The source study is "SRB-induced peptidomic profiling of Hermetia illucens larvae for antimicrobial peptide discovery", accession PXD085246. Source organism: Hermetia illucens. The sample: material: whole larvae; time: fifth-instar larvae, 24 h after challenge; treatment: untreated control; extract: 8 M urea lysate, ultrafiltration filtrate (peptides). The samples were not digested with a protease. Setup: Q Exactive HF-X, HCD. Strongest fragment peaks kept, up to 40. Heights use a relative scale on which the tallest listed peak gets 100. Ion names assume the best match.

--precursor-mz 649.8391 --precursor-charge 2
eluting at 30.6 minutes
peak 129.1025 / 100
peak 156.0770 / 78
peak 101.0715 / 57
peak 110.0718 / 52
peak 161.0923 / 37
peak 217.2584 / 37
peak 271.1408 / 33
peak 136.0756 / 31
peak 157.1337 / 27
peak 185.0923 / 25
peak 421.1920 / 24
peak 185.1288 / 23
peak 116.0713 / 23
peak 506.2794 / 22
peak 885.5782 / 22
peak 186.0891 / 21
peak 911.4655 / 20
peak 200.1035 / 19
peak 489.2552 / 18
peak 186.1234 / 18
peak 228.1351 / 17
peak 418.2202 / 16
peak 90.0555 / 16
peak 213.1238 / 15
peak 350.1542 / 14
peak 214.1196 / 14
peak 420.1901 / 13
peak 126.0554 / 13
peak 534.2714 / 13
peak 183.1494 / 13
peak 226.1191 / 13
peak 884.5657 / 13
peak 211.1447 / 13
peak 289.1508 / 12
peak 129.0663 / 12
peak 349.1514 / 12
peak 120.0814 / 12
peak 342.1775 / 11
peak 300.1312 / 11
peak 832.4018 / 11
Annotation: 90.0555 -> y1, 101.0715 -> Imm-Q, 157.1337 -> a2, 161.0923 -> y2, 185.1288 -> b2, 271.1408 -> y3-H2O, 289.1508 -> y3, 911.4655 -> b10
Suggested sequence: IAAQEQGVGGVQAA (prob. 0.90)
Modified residues: none
Precursor error: +0.8 ppm
Explained intensity: 24%
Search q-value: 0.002
Order not shown by the fragments: I1-A2, A3-G10